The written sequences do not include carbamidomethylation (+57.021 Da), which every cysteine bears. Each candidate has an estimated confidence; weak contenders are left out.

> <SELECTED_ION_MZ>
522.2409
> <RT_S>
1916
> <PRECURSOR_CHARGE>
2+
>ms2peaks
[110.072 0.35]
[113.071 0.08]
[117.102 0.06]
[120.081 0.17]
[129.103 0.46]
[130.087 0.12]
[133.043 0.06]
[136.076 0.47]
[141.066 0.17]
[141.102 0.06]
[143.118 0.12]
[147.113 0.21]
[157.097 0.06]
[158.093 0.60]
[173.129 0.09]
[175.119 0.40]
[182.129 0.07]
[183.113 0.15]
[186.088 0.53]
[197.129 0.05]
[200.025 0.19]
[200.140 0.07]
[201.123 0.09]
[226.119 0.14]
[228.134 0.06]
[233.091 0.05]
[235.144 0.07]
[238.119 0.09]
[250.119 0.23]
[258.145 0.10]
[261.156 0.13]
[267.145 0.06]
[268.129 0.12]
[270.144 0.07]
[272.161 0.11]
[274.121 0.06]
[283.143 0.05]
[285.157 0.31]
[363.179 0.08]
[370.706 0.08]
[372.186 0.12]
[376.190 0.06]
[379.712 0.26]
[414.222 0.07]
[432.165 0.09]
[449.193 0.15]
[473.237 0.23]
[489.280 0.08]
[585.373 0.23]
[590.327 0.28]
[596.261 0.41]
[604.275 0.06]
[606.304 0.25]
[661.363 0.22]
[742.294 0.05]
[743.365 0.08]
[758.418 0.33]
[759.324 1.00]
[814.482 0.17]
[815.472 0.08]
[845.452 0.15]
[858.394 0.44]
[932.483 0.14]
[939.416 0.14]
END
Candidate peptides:
- NAVYFCNR: 0.99
Modified residues: only the fixed ones
Formula: C45H66N14O13S
Theoretical neutral mass: 1042.4654 Da
Backbone bonds with an ion: 5 of 7
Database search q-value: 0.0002
Measured neutral mass: 1042.467 Da
Ions assigned: 120.081 F immonium | 133.043 C(cam) immonium | 136.076 Y immonium | 158.093 a2 | 175.119 y1 | 186.088 b2 | 267.145 b3-H2O | 268.129 b3-NH3 | 285.157 b3 | 432.165 y3-NH3 | 449.193 y3 | 596.261 y4 | 742.294 y5-NH3 | 759.324 y5 | 858.394 y6

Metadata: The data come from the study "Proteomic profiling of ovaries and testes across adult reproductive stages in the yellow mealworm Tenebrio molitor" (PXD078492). The biological material was derived from Tenebrio molitor. The sample was digested using trypsin. MS2 spectra: HCD, acquired on Q Exactive HF.